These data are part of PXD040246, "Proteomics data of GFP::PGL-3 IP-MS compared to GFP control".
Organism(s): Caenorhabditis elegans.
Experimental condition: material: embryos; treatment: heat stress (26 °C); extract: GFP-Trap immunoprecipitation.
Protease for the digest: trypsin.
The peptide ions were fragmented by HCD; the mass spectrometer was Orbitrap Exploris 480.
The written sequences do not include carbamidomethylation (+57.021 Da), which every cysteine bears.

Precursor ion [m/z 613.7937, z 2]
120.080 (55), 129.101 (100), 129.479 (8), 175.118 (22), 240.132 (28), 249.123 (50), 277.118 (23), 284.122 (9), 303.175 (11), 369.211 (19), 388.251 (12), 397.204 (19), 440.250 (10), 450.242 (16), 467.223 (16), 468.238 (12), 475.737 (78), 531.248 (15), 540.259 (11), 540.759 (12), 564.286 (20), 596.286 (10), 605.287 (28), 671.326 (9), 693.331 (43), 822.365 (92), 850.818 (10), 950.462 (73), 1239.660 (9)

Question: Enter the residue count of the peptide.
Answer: It contains 9 residues.

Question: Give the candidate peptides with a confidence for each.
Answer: FEKEENFQR
Chance of being right: 99%
Competing matches: -

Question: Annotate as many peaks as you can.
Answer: y1+ (175.12) | y2+ (303.18) | y3+ (450.24) | y4+ (564.29) | y5+ (693.33) | y6+ (822.37) | y7+ (950.46) | y7++ (475.74) | y8++ (540.26) | b2+ (277.12) | y7-NH3++ (467.22) | y8-H2O++ (531.25) | a2+ (249.12) | precursor-NH3++ (605.29) | imm F (120.08) | y8++ isotope (540.76)

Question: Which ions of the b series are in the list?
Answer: b2.